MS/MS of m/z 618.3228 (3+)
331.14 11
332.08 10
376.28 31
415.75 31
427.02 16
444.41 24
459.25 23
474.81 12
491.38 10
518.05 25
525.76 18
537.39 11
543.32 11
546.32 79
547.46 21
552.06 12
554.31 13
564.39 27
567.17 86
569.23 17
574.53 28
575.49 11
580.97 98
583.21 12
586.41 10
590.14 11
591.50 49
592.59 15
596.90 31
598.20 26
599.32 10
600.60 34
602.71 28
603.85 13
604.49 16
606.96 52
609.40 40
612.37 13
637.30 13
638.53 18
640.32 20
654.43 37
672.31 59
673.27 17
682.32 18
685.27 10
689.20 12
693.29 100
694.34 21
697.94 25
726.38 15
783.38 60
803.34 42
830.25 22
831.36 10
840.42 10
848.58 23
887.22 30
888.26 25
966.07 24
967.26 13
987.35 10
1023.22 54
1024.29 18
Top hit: (+229.16)-TVLEMYGHFSGINR
Match probability: 0.99
Mods: a TMT 6/10/11-plex tag on the N-terminus | Monoisotopic mass: 1851.9504 Da | Precursor mass error: -2.1 ppm | Explained intensity: 48% | Bonds covered: 11 of 13 | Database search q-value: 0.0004 | Source protein: Inositol hexakisphosphate and diphosphoinositol-pentakisphosphate kinase 2 (PPIP5K2, O43314) | Residues: 464-477 | Organism: Homo sapiens
Fragment assignments: 693.29 y6, 580.97 b8^2, 546.32 y5, 783.38 b12^2, 672.31 b4, 591.50 y10^2, 803.34 b5, 654.43 b9^2, 415.75 y7^2, 887.22 y8, 697.94 b10^2, 444.41 y8^2, 459.25 y4, 830.25 y7, 547.46 y5 13C, 694.34 y6 13C, 525.76 y9^2, 673.27 b4 13C, 726.38 b11^2, 612.37 parent-H2O^3, 331.14 b1, 543.32 b3, 831.36 y7 13C

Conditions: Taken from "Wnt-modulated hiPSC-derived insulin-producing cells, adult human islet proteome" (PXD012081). Source organism: Homo sapiens. Experimental condition: run type: fraction series; material: hiPSC-derived pancreatic endocrine cells and adult pancreatic islets (mixed in TMT pool); extract: basic pH reversed-phase peptide fraction. Digest: trypsin. Instrument: Orbitrap Fusion (fragmentation by CID). Fragment masses are of low resolution, good to about 0.5 m/z.